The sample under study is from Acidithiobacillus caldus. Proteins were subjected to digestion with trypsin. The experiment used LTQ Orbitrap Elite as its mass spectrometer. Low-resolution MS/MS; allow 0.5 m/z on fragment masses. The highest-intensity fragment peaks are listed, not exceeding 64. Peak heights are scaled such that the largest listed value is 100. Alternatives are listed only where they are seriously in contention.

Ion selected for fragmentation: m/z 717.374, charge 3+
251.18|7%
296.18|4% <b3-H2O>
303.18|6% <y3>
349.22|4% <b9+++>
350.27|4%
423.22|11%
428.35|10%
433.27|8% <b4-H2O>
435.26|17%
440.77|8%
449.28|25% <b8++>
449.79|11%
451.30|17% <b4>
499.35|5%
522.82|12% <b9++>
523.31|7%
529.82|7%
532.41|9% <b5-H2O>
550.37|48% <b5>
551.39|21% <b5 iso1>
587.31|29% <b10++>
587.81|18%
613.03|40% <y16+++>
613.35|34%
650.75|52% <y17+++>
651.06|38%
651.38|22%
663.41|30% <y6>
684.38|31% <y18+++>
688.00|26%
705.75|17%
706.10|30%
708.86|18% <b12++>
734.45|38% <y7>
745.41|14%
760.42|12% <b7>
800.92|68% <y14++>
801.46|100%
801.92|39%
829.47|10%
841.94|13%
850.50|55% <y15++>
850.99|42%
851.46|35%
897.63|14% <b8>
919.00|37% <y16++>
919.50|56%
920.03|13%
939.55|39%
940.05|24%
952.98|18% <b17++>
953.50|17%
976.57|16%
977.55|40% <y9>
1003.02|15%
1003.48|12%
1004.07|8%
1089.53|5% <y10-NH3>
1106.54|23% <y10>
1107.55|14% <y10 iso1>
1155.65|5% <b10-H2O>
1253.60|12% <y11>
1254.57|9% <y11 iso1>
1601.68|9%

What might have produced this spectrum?
VTLHVPIHFENEATC[+57.0215]VGVK
Confidence: 99%

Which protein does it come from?
Large ribosomal subunit protein bL25 (rplY, A0A1E7YQ68), residues 104 to 122.